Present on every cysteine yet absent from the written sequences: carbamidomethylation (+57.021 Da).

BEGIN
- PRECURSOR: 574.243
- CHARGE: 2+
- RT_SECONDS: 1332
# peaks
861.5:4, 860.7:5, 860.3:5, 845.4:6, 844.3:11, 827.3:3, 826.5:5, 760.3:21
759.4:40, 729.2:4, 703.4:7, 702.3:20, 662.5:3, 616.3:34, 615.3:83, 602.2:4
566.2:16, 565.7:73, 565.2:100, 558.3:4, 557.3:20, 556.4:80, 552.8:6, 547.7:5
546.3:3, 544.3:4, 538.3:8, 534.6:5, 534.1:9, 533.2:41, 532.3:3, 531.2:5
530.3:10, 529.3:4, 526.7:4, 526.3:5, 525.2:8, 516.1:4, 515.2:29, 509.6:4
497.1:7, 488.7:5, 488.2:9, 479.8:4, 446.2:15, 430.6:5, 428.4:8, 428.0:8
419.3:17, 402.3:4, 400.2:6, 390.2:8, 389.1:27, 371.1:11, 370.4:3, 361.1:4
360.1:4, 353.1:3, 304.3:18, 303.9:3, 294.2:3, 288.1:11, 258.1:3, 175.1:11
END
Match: GDDTGSPVDER [almost certain]
Modified residues: none
Chemical formula: C44H70N14O22
Source protein: RRM domain-containing protein (AB1Y20_007473, A0AB34IVB2)
Organism: Prymnesium parvum
Assigned peaks:
y1: 175.1
y2: 304.3
y3: 419.3
y5: 615.3
y6: 702.3
y7: 759.4
y8: 860.3
y9(2+): 488.2
b3: 288.1
b4: 389.1
b5: 446.2
b6: 533.2
b8: 729.2
b9: 844.3
b4-18: 371.1
b6-18: 515.2
b9-18: 826.5
precursor-18(2+): 565.2
b4 M+1: 390.2
b6-18 M+1: 516.1
b6 M+1: 534.1
y5 M+1: 616.3
y6 M+1: 703.4
y7 M+1: 760.3
b9-18 M+1: 827.3
b9 M+1: 845.4

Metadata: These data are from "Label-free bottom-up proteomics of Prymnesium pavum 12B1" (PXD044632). The biological material was derived from Prymnesium parvum. Recorded for this sample: strain: 12B1; material: lyophilized cell pellet; extract: tryptic peptides (urea/SDS lysate). Digestion was done with trypsin. Mass spectrometer: Orbitrap Fusion. Fragmentation method: CID. Expect fragment mass errors of up to 0.5 m/z.